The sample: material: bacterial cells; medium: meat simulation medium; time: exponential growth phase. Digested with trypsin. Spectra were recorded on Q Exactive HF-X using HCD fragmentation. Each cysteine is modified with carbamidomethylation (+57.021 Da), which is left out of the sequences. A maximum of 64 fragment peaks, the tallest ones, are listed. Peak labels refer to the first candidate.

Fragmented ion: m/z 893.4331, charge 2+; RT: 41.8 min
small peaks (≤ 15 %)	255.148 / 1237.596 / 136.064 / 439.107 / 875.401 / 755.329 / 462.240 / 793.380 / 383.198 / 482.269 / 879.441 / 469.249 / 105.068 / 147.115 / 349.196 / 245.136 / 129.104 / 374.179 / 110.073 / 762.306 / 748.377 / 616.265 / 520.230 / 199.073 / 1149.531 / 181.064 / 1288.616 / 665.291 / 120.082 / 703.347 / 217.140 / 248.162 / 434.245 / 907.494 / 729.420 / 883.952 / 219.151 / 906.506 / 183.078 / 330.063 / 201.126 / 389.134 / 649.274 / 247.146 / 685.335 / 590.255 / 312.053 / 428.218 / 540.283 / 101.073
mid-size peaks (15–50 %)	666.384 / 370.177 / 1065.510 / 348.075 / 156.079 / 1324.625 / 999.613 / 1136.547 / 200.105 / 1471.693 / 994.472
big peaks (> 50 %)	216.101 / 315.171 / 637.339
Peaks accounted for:
- 101.073: immonium Q
- 110.073: immonium H
- 120.082: immonium F
- 156.079: y1
- 199.073: b2-NH3
- 216.101: b2
- 219.151: int VF-CO
- 247.146: int VF
- 255.148: y2
- 315.171: b3
- 370.177: y3
- 383.198: int PAVD
- 434.245: a4
- 462.240: b4
- 469.249: y4
- 482.269: int PAVDV
- 540.283: y5
- 637.339: y6
- 703.347: b7-H2O
- 748.377: y7-NH3
- 879.441: y8
- 994.472: y9
- 1065.510: y10
- 1136.547: y11
- 1149.531: b11
- 1237.596: y12
- 1324.625: y13
- 1471.693: y14
Peptide: SQVFSTAADNQPAVDVH
Certainty: firm, 99%
Next best: none in contention
Intensity explained: 63%; Specificity: one end was not made by the enzyme; Stretches of unproven order: S1-Q2, N10-Q11